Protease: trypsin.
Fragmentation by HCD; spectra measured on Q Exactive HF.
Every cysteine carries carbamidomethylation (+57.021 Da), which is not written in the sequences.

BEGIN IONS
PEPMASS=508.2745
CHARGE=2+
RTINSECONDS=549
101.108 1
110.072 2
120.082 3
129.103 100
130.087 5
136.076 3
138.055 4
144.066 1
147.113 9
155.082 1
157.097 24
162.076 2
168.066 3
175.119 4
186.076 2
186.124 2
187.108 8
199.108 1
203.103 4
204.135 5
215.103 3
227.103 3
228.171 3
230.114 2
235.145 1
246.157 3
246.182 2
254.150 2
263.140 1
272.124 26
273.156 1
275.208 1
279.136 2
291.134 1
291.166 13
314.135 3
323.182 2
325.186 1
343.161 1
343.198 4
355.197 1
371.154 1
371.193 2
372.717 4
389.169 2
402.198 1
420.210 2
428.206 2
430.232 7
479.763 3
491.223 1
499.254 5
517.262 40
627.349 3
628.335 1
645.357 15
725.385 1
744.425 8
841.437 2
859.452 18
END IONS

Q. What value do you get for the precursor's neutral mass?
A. That works out to 1014.534 Da: (m/z − 1.00728) × 2.

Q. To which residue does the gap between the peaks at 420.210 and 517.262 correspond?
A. The residue mass of proline (P) is 97.053, which matches the gap of 97.052.

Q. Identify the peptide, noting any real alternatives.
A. GVDVKPESGK
ID confidence: confident, 99%

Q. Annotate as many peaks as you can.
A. {"y1": 147.11, "y2": 204.14, "y3": 291.17, "y4": 420.21, "y5": 517.26, "y6": 645.36, "y6^2": 323.18, "y7": 744.43, "y7^2": 372.72, "y8": 859.45, "y8^2": 430.23, "y9^2": 479.76, "b2": 157.10, "b3": 272.12, "b4": 371.19, "b7": 725.39, "y1-NH3": 130.09, "y2-H2O": 186.12, "y2-NH3": 187.11, "y3-H2O": 273.16, "y4-H2O": 402.20, "y5-H2O": 499.25, "y6-H2O": 627.35, "y6-NH3": 628.34, "y8-H2O": 841.44, "a2": 129.10, "a4": 343.20, "internal-PE-CO": 199.11, "internal-VD": 215.10, "internal-PE": 227.10, "internal-VK": 228.17, "internal-PES": 314.14, "internal-KPE": 355.20, "internal-PESG": 371.15, "immonium K": 101.11}

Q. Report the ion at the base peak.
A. That peak, m/z 129.103, is a2: the first 2 residues (GV), charge 1+, minus CO.

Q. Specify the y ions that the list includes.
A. y1, y2, y3, y4, y5, y6, y7, y8 and y9.

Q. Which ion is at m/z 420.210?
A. m/z 420.210 is y4: the last 4 residues (ESGK), charge 1+.